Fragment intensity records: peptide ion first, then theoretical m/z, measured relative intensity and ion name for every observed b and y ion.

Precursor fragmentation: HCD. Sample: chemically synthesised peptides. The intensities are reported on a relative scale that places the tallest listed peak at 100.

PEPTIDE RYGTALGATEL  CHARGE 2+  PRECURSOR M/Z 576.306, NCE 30
132.1019/26 (y1)
261.1445/15 (y2)
331.6847/4 (b6++)
360.1954/22 (b7++)
362.1922/17 (y3)
377.1932/2 (b3)
395.7140/15 (b8++)
433.2293/2 (y4)
446.2378/21 (b9++)
478.2408/4 (b4)
490.2508/2 (y5)
510.7591/3 (b10++)
549.2780/34 (b5)
662.3621/77 (b6)
674.3719/1 (y7)
719.3835/56 (b7)
790.4206/100 (b8)
891.4683/66 (b9)
1020.5109/46 (b10)

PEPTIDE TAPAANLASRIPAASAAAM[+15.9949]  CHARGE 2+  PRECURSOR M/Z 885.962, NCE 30
166.0532/50 (y1)
173.0921/11 (b2)
237.0903/63 (y2)
308.1275/24 (y3)
341.1819/2 (b4)
379.1646/12 (y4)
412.2191/2 (b5)
466.1966/11 (y5)
477.2618/6 (b10++)
526.2620/1 (b6)
533.8038/2 (b11++)
537.2337/7 (y6)
582.3302/3 (b12++)
617.8488/2 (b13++)
623.3347/2 (y13++)
639.3461/3 (b7)
653.3673/6 (b14++)
696.8834/2 (b15++)
705.3236/55 (y8)
710.3832/1 (b8)
732.4019/3 (b16++)
767.9205/5 (b17++)
799.9196/5 (y17++)
803.4390/1 (b18++)
818.4077/3 (y9)
953.5163/20 (b10)
974.5088/2 (y10)
1061.5408/4 (y11)
1066.6003/100 (b11)
1132.5779/7 (y12)
1234.6902/10 (b13)
1245.6620/3 (y13)
1305.7274/17 (b14)
1359.7050/5 (y14)
1392.7594/7 (b15)
1430.7421/2 (y15)
1463.7965/14 (b16)
1534.8336/17 (b17)
1605.8707/4 (b18)

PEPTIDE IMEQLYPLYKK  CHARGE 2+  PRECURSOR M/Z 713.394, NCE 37
147.1128/10 (y1)
245.1318/33 (b2)
275.2078/26 (y2)
324.7076/1 (y5++)
438.2711/31 (y3)
502.2330/9 (b4)
551.3552/5 (y4)
615.3171/3 (b5)
648.4079/100 (y5)
811.4713/32 (y6)
924.5553/16 (y7)
1052.6139/5 (y8)
1181.6565/14 (y9)
1312.6970/4 (y10)

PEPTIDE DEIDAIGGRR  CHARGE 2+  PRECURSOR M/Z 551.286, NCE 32
175.1190/20 (y1)
245.0768/40 (b2)
315.1957/100 (y6++)
372.7092/8 (y7++)
429.2512/36 (y8++)
445.2630/18 (y4)
473.1878/9 (b4)
493.7725/75 (y9++)
544.2249/9 (b5)
558.3470/5 (y5)
629.3842/8 (y6)
744.4111/15 (y7)
857.4952/5 (y8)
927.4531/8 (b9)

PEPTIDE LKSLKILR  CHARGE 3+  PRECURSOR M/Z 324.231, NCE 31
175.1190/99 (y1)
242.1863/19 (b2)
265.1947/13 (y4++)
288.2030/78 (y2)
321.7367/7 (y5++)
329.2183/18 (b3)
365.2527/36 (y6++)
401.2871/100 (y3)
429.3002/45 (y7++)
442.3024/9 (b4)
529.3820/77 (y4)
642.4661/32 (y5)
729.4981/69 (y6)

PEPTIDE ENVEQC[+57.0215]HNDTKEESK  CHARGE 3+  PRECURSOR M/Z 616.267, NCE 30
147.1128/7 (y1)
234.1448/35 (y2)
244.0928/34 (b2)
343.1612/4 (b3)
361.1900/34 (y6++)
363.1874/5 (y3)
475.7249/3 (y8++)
492.2300/14 (y4)
544.2543/21 (y9++)
624.2697/45 (y10++)
688.2990/35 (y11++)
721.3727/9 (y6)
752.8203/100 (y12++)
802.3545/71 (y13++)
836.3996/4 (y7)
850.8445/9 (b14++)
859.3759/12 (y14++)
950.4425/13 (y8)
1087.5015/4 (y9)
1126.4218/3 (b9)

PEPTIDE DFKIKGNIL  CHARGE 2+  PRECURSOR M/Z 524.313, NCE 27
132.1019/26 (y1)
245.1860/31 (y2)
263.1026/11 (b2)
391.1976/7 (b3)
393.2658/26 (y7++)
402.2242/9 (b7++)
416.2504/2 (y4)
458.7662/70 (b8++)
466.8000/100 (y8++)
504.2816/15 (b4)
544.3453/17 (y5)
632.3766/6 (b5)
657.4294/34 (y6)
689.3981/4 (b6)
785.5244/22 (y7)
916.5251/13 (b8)

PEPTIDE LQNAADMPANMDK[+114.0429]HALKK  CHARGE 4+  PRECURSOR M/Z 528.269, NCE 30
147.1128/16 (y1)
242.1499/8 (b2)
275.2078/6 (y2)
356.1928/4 (b3)
388.2918/3 (y3)
419.7665/5 (y6++)
427.2299/6 (b4)
456.2469/31 (y11+++)
498.2671/5 (b5)
542.8002/3 (y8++)
596.3879/3 (y5)
599.8217/17 (y9++)
613.2940/30 (b6)
635.3403/34 (y10++)
683.8666/100 (y11++)
744.3345/3 (b7)
749.3868/5 (y12++)
806.9003/5 (y13++)
826.3694/4 (b14++)
838.5258/4 (y6)
842.4189/7 (y14++)
1198.6361/2 (y9)

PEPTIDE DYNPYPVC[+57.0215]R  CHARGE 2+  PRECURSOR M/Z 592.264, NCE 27
175.1190/2 (y1)
266.1390/3 (y4++)
279.0975/21 (b2)
335.1496/2 (y2)
347.6707/4 (y5++)
393.1405/11 (b3)
396.1971/19 (y6++)
434.2180/2 (y3)
453.2185/14 (y7++)
490.1932/3 (b4)
531.2708/46 (y4)
694.3341/10 (y5)
791.3868/100 (y6)
905.4298/13 (y7)

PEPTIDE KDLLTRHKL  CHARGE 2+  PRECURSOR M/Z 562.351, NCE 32
244.1292/29 (b2)
260.1969/25 (y2)
357.2133/14 (b3)
397.2558/18 (y3)
440.7900/14 (y7++)
496.8036/100 (b8++)
498.3035/16 (y8++)
553.3569/46 (y4)
654.4045/49 (y5)
727.4461/15 (b6)
767.4886/52 (y6)
864.5050/31 (b7)
880.5727/74 (y7)
995.5997/86 (y8)